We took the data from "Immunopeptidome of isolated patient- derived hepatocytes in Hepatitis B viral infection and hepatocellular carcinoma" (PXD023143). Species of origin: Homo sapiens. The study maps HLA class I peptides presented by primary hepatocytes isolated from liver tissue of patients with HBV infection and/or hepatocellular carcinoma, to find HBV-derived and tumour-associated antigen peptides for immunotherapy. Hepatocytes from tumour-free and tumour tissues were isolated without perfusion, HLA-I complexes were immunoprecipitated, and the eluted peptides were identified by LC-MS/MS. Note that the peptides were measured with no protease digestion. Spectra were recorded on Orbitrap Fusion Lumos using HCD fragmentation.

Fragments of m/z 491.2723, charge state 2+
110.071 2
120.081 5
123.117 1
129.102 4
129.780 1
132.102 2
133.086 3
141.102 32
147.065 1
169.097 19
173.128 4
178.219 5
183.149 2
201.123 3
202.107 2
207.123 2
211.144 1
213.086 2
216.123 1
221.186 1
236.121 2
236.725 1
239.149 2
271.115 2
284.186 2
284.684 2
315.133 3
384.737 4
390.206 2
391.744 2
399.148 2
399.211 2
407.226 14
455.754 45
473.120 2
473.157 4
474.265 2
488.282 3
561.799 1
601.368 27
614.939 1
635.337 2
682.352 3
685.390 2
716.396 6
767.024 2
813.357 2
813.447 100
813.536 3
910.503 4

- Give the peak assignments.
  y1	132.10
y4	488.28
y5	601.37
y6	716.40
y7	813.45
y7²⁺	407.23
y8	910.50
y8²⁺	455.75
b2	169.10
a2	141.10
internal PD	213.09
internal PDLRAE	682.35

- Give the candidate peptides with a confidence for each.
  #1 APPDLRAEL: secure, 99%

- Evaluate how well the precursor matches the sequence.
  Error +1.0 ppm vs. calculated m/z 491.2718.

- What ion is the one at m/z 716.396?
  Ion: y6. m/z: 716.396. Corresponds to the last 6 residues (DLRAEL), charge 1+.

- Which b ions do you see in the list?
  b2.